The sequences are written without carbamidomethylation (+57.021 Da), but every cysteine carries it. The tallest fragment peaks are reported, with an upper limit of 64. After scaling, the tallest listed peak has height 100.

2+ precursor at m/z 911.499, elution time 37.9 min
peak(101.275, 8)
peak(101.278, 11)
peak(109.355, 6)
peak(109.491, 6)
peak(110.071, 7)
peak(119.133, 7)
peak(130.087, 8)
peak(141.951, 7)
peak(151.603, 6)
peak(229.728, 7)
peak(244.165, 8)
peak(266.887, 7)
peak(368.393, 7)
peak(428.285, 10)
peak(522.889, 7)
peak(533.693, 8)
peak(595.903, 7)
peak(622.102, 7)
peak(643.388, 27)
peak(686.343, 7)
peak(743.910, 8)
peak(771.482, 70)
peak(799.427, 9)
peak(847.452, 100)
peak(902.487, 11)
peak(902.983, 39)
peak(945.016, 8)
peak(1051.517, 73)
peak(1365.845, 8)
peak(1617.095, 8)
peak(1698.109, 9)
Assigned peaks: 110.07 = imm(H), 130.09 = y1-NH3, 686.34 = b6, 771.48 = y7, 799.43 = b7, 902.49 = p-H2O 2+, 902.98 = p-NH3 2+, 1051.52 = b9
Proposed sequence: RTLEGELHDLRGQVAK (confidence 0.60)

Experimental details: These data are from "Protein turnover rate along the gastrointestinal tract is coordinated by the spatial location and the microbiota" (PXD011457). Derived from Mus musculus. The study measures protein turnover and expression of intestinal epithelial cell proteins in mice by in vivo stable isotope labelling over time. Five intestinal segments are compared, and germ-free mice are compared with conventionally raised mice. Sample details: treatment: germ-free. Digestion of the proteins employed trypsin. The peptide ions were fragmented by HCD.